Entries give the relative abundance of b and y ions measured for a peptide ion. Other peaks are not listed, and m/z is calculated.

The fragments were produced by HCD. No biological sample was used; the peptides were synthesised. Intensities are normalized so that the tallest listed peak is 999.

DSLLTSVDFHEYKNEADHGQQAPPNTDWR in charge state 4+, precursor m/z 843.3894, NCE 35
175.119 164 y1
203.066 201 b2
316.150 314 b3
361.198 999 y2
429.234 52 b4
443.214 199 y7 2+
476.225 27 y3
577.273 29 y4
691.316 57 y5
703.832 94 y12 2+
704.325 132 b12 2+
788.369 184 y6
829.379 42 b22 3+
885.421 880 y7
956.458 239 y8
981.441 128 y25 3+
982.454 82 y17 2+
1063.986 64 y18 2+
1084.517 146 y9
1128.507 92 y19 2+
1212.576 57 y10
1269.597 137 y11
1270.571 127 y21 2+
1406.656 52 y12

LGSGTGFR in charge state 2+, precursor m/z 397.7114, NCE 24
171.113 422 b2
175.119 84 y1
258.145 68 b3
312.659 53 y6 2+
315.166 35 b4
379.209 134 y3
480.257 75 y4
537.278 195 y5
624.310 676 y6
681.331 999 y7

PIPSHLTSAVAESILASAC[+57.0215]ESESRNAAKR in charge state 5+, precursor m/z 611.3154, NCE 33
175.119 133 y1
211.144 221 b2
266.648 12 b5 2+
268.160 4 y7 3+
280.169 5 y5 2+
323.190 6 b6 2+
358.220 4 y6 2+
373.713 13 b7 2+
383.199 13 y10 3+
401.736 51 y7 2+
417.229 14 b8 2+
436.542 26 y11 3+
445.288 7 y4
452.748 139 b9 2+
460.221 23 y12 3+
466.257 9 y8 2+
489.232 35 y13 3+
502.282 184 b10 2+
509.773 91 y9 2+
512.911 25 y14 3+
537.801 166 b11 2+
550.606 14 y15 3+
559.331 12 y5
574.294 105 y10 2+
602.322 220 b12 2+
645.372 23 b6
645.838 181 b13 2+
654.310 303 y11 2+
689.828 250 y12 2+
702.380 11 b14 2+
733.344 757 y13 2+
746.420 19 b7
758.922 7 b15 2+
768.863 999 y14 2+
802.464 9 y7
825.405 494 y15 2+
833.452 10 b8
881.947 33 y16 2+
904.489 58 b9
917.452 6 b27 3+
925.463 38 y17 2+
989.984 9 y18 2+
1003.557 86 b10
1018.539 11 y9
1025.503 10 y19 2+
1074.594 29 b11
1203.637 10 b12
1290.669 20 b13

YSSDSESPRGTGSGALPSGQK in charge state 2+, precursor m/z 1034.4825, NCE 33
147.113 47 y1
251.103 32 b2
275.171 42 y2
332.193 142 y3
419.225 60 y4
453.162 14 b4
516.278 999 y5
540.194 10 b5
629.362 88 y6
656.852 16 y14 2+
684.787 11 b14 2+
700.368 106 y15 2+
720.305 37 b15 2+
756.268 12 b7
757.420 31 y8
764.889 11 y16 2+
776.847 10 b16 2+
808.405 322 y17 2+
865.919 33 y18 2+
901.474 32 y10
909.435 70 y19 2+
952.951 45 y20 2+
1009.422 32 b9
1059.543 21 y12
1066.444 15 b10
1167.491 16 b11
1312.697 59 y14
1399.729 34 y15
1439.603 85 b15
1552.687 301 b16

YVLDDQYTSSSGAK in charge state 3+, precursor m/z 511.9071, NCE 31
147.113 540 y1
218.150 53 y2
263.139 999 b2
275.171 143 y3
362.203 190 y4
376.223 89 b3
449.235 314 y5
491.250 55 b4
536.267 199 y6
606.277 42 b5
637.315 332 y7
800.378 119 y8
1043.464 52 y10
1158.491 49 y11

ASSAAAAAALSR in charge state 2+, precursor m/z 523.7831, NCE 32
159.076 305 b2
175.119 85 y1
246.108 147 b3
262.151 112 y2
294.677 13 y6 2+
317.146 189 b4
330.195 12 y7 2+
365.714 19 y8 2+
375.235 136 y3
388.183 149 b5
401.233 6 y9 2+
444.749 4 y10 2+
446.272 328 y4
459.220 75 b6
488.265 1 y11 2+
517.309 595 y5
530.257 35 b7
588.346 845 y6
601.294 16 b8
659.383 999 y7
672.331 5 b9
730.421 715 y8
785.415 1 b10
801.458 207 y9
888.490 178 y10
975.522 14 y11

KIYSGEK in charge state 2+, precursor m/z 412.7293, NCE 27
147.113 213 y1
242.186 46 b2
276.155 21 y2
333.177 82 y3
420.209 178 y4
549.303 18 b5
583.272 999 y5
678.346 109 b6
696.356 729 y6